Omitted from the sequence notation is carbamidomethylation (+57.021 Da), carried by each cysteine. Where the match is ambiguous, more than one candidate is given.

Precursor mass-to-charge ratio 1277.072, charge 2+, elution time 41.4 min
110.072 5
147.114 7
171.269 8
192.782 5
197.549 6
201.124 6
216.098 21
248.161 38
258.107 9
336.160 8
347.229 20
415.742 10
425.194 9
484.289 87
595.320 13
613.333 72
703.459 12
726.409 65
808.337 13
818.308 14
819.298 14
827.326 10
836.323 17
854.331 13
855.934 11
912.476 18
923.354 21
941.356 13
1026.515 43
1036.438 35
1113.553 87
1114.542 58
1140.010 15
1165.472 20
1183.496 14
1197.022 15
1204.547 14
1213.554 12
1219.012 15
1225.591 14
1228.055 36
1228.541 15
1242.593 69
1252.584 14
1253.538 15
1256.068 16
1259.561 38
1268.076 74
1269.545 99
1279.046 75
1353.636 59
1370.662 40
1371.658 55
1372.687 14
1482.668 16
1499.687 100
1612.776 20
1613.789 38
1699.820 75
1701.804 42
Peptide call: [+42.0106]-CSQVSSYSLEQESNGEIEHVTK, probability 99%
Modified residues: acetylation on the N-terminus
Calculated mass: 2552.1337 Da
Protein match: Condensin-2 complex subunit D3 (NCAPD3, P42695)
Position in protein: 1389-1410
Protein's organism: Homo sapiens
Matched peaks: H immonium = 110.072, y(1) = 147.114, int. SL = 201.124, int. SQ = 216.098, y(2) = 248.161, int. EQ = 258.107, y(3) = 347.229, y(4) = 484.289, y(5)-H2O = 595.320, y(5) = 613.333, y(6) = 726.409, b(7)-H2O = 836.323, b(7) = 854.331, y(8) = 912.476, b(8)-H2O = 923.354, b(8) = 941.356, y(9) = 1026.515, b(9)-H2O = 1036.438, y(10) = 1113.553, b(10)-H2O = 1165.472, b(10) = 1183.496, y(11)-NH3 = 1225.591, y(11) = 1242.593, precursor-H2O++ = 1268.076, y(12)-NH3 = 1353.636, y(12) = 1370.662, y(12) iso1 = 1371.658, y(13)-NH3 = 1482.668, y(13) = 1499.687, y(14) = 1612.776, y(14) iso1 = 1613.789, y(15) = 1699.820

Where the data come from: Organism of origin: Homo sapiens. Spectra were acquired by HCD fragmentation.